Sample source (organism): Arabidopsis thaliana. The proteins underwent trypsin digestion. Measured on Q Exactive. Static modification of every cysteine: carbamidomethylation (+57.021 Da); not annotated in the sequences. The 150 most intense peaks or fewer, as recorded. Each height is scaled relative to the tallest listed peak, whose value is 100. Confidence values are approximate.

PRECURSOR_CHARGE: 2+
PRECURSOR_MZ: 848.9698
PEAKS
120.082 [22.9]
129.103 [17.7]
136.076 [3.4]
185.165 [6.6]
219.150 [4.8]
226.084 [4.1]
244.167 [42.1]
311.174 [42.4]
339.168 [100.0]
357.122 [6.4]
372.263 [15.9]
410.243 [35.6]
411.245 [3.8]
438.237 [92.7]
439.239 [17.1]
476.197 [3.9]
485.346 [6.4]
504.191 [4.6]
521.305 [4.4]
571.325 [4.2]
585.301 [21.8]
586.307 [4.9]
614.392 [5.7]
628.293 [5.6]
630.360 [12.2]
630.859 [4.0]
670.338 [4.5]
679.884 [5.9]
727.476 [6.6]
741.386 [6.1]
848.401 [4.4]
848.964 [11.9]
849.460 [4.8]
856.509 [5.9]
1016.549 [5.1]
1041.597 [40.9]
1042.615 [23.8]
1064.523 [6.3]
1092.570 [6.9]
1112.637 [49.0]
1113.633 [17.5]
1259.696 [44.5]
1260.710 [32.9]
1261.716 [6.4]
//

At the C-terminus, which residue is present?
Lysine (K).

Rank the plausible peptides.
{"[Gln->pyro-Glu]-QNLVFAGQELELKPK": "very strong"}

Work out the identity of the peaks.
339.168 b3
438.237 b4
1112.637 y10
1259.696 y11
311.174 a3
244.167 y2
1041.597 y9
410.243 a4
1260.710 y11 iso1
120.082 imm F
585.301 b5
129.103 y1-H2O
1113.633 y10 iso1
439.239 b4 iso1
372.263 y3
630.360 y11++
727.476 y6
485.346 y4
1261.716 y11 iso2
856.509 y7
679.884 y12++
614.392 y5
586.307 b5 iso1
521.305 y9++
226.084 b2
630.859 y11++ iso1
411.245 a4 iso1

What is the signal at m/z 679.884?
The peak at m/z 679.884 is assigned to y12++, which represents the last 12 residues (VFAGQELELKPK), charge 2+.